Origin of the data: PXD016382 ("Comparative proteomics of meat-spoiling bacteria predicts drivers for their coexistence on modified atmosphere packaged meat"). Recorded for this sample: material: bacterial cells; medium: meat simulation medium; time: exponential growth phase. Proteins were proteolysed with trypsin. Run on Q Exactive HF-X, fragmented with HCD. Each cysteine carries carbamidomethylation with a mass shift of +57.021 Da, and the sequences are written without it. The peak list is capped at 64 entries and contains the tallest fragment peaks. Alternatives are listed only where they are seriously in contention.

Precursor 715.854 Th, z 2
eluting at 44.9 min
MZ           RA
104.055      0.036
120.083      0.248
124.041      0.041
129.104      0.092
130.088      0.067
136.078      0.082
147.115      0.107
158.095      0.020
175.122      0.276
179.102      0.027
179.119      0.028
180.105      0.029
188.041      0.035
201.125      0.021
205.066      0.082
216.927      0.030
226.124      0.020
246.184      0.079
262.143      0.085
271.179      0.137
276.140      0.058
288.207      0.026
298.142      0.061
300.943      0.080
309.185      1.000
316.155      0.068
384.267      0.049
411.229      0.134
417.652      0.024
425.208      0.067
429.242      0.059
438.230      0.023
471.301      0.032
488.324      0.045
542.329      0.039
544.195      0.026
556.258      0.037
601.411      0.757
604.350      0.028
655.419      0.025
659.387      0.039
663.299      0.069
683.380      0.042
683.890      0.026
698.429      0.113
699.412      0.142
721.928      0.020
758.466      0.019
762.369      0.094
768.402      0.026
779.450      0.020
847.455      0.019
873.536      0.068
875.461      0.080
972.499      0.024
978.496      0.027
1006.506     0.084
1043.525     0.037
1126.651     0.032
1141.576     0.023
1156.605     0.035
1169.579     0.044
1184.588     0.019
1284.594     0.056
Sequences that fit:
1. RMYPDVLMYDK (probable)
Mods: none
Measured neutral mass: 1429.693 Da
Order taken from the database: R1-D5
Marked peaks: y1 = 147.115, b6 = 762.369, y1-H2O = 129.104, y2 = 262.143, b8 = 1006.506, imm. Y = 136.078, b7 = 875.461, b5 = 663.299, y1-NH3 = 130.088, y3 = 425.208, b10 = 1284.594, imm. M = 104.055, a8 = 978.496, y6 = 768.402, b7(2+) = 438.230, a7 = 847.455